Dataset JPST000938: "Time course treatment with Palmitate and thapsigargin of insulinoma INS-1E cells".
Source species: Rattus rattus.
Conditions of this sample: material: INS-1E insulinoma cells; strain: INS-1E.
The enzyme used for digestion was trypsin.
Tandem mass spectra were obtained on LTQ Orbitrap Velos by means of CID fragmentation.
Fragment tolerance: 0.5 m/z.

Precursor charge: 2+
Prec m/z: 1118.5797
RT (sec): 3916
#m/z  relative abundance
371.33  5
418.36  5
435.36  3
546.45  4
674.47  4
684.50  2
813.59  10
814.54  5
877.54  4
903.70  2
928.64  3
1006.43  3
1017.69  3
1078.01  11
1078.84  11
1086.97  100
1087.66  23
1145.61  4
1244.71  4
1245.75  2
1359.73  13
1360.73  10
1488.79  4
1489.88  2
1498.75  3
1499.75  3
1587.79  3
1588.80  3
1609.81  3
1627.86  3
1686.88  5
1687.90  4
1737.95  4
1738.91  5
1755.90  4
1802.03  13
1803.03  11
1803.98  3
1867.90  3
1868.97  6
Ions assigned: y3 = 435.36; y7 = 877.54; b1 = 418.36; b3 = 674.47; b5 = 903.70; b6 = 1017.69; b7 = 1145.61; b8 = 1244.71; b9 = 1359.73; b10 = 1488.79; b11 = 1587.79; b12 = 1686.88; b13 = 1802.03; b8+i = 1245.75; b9+i = 1360.73; b10+i = 1489.88; b11+i = 1588.80; b12+i = 1687.90; b13+i = 1803.03
Ranking:
  [+304.2054]-LQQTQNQVDEVVDIM[+15.9949]R	confident, 99%
Chemical formula: C86[13C]7H158N27[15N]O33S
Precursor error: -1.1 ppm
Share of listed intensity explained: 32%
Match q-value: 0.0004
From protein: Vesicle-associated membrane protein 3 (Vamp3, P63025)
Residues: 19-34
Observed mass: 2235.145 Da
Order not fixed by the main ion series: T4-Q5, I14-R16